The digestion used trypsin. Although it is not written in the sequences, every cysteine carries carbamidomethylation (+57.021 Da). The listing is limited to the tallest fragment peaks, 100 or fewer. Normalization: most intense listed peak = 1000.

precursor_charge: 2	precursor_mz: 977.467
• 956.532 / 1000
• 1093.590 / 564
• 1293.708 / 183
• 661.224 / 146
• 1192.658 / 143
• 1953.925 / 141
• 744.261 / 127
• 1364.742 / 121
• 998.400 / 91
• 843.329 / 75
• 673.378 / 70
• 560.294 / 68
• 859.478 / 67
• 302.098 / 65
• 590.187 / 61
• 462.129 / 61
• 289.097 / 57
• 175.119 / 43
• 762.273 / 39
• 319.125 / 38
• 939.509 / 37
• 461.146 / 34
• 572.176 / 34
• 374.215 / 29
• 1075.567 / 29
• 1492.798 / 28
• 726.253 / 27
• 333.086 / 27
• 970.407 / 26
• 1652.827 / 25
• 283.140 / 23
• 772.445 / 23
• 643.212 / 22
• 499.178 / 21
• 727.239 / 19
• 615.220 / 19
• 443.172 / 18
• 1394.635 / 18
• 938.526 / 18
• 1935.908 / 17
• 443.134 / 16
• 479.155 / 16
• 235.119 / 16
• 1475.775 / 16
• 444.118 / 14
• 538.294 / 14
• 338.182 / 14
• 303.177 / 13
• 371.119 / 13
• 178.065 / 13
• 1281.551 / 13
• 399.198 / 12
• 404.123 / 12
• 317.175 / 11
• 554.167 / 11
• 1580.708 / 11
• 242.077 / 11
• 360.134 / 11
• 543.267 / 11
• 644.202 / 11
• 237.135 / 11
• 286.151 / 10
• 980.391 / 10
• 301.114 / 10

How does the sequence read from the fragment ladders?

The precursor's neutral mass is 1952.919 Da, given m/z 977.467 and charge 2+.

y ladder from the C-terminus, baseline water + proton = 19.018:
y1 175.119: +156.101 = R
y2 303.177: +128.058 = Q
y3 374.215: +71.038 = A
y4 560.294: +186.079 = W
y5 673.378: +113.084 = L/I
y6 772.445: +99.067 = V
y7 859.478: +87.033 = S
y8 956.532: +97.054 = P
y9 1093.590: +137.058 = H
y10 1192.658: +99.068 = V
y11 1293.708: +101.050 = T
y12 1364.742: +71.034 = A
y13 1492.798: +128.056 = Q
y14 1652.827: +160.029 = C(+57.02)
MH+ minus the last y ion: 301.10 = a gap, perhaps D + W

The b ions, taken from the N-terminus, build up from a proton (1.007):
b? 302.098: +301.091 = a gap, perhaps D + W
b? 462.129: +160.031 = C(+57.02)
b? 590.187: +128.058 = Q
b? 661.224: +71.037 = A
b? 762.273: +101.049 = T
b? 998.400: +236.127 = a gap, perhaps H + V
b? 1281.551: +283.151 = a gap, perhaps P + W
b? 1394.635: +113.084 = L/I
b? 1580.708: +186.073 = W
Step from the final b ion to the whole peptide (MH+ - H2O): 355.21 = an unassigned stretch

Putting the steps together: [gap 301.091]CQATVHPSVLWAQR. This is not a full sequence. L stands for leucine or isoleucine, which have the same mass.

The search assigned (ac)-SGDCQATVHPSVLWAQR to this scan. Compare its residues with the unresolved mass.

301.091 Da is (ac)-SGD, whose residues add up to 301.091.
Whole peptide: calculated 1952.916 Da, measured 1952.919.

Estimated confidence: near certain, 99%
Marked peaks: 175.119 is y1; 235.119 is int. HP; 237.135 is int. VH; 286.151 is y2-17; 289.097 is int. CQ; 302.098 is b3; 303.177 is y2; 333.086 is int. GDC; 338.182 is int. TVH; 360.134 is int. CQA; 374.215 is y3; 404.123 is int. DCQ; 444.118 is b4-18; 461.146 is int. GDCQ; 462.129 is b4; 538.294 is y9-18(2+); 543.267 is y4-17; 560.294 is y4; 572.176 is b5-18; 590.187 is b5; 643.212 is b6-18; 644.202 is b6-17; 661.224 is b6; 673.378 is y5; 744.261 is b7-18; 762.273 is b7; 772.445 is y6; 843.329 is b8-18; 859.478 is y7; 938.526 is y8-18; 939.509 is y8-17; 956.532 is y8; 970.407 is a9; 980.391 is b9-18; 998.400 is b9; 1093.590 is y9; 1192.658 is y10; 1281.551 is b12; 1293.708 is y11; 1364.742 is y12; 1394.635 is b13; 1475.775 is y13-17; 1492.798 is y13; 1580.708 is b14; 1652.827 is y14; 1953.925 is parent